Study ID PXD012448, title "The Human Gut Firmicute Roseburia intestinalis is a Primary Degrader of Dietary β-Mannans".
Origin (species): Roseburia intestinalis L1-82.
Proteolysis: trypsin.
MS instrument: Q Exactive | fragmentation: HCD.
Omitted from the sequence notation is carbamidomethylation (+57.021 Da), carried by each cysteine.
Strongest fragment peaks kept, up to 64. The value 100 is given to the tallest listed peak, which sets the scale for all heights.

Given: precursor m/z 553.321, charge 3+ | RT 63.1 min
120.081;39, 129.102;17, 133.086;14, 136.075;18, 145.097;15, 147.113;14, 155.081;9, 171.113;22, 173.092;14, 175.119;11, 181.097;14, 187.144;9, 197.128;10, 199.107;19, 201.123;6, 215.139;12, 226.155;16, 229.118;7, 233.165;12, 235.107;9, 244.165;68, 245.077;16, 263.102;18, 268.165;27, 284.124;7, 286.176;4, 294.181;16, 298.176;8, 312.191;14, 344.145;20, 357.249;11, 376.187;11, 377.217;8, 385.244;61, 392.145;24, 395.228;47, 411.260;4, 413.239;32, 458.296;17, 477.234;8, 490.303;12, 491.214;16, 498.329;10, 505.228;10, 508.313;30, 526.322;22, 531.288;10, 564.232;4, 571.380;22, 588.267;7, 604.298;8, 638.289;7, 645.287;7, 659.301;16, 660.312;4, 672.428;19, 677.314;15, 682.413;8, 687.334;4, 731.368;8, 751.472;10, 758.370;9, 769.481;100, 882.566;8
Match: ATIFDEVIPTLTLPK
Probability: 99%
Next best: none found
Modifications: none | Chemical formula: C78H128N16O23 | Calculated mass: 1656.9338 Da | Intensity explained: 77% | Cleavages seen: 11 of 14 | Neutral mass: 1656.941 Da
Fragment ions: {"769.481": "y7", "244.165": "y2", "385.244": "y7²⁺", "120.081": "imm F", "413.239": "internal PTLT", "268.165": "b3-H2O", "392.145": "internal FDE", "171.113": "internal PT-CO", "526.322": "internal PTLTL", "571.380": "y5", "344.145": "internal DEV", "199.107": "internal PT", "672.428": "y6", "263.102": "internal FD", "458.296": "y4", "129.102": "y1-H2O", "491.214": "internal FDEV", "294.181": "internal IPT-H2O", "226.155": "y2-H2O", "245.077": "internal DE", "659.301": "b6-H2O", "145.097": "a2", "677.314": "b6", "173.092": "b2", "181.097": "internal PT-H2O", "147.113": "y1", "312.191": "internal IPT", "215.139": "internal TI", "357.249": "y3", "376.187": "internal IFD", "505.228": "internal IFDE", "751.472": "y7-H2O", "197.128": "internal TI-H2O", "235.107": "internal FD-CO", "758.370": "b7-H2O", "187.144": "internal TI-CO", "155.081": "b2-H2O", "477.234": "internal TIFD", "882.566": "y8", "229.118": "internal EV", "201.123": "internal EV-CO", "286.176": "b3", "411.260": "internal VIPT"}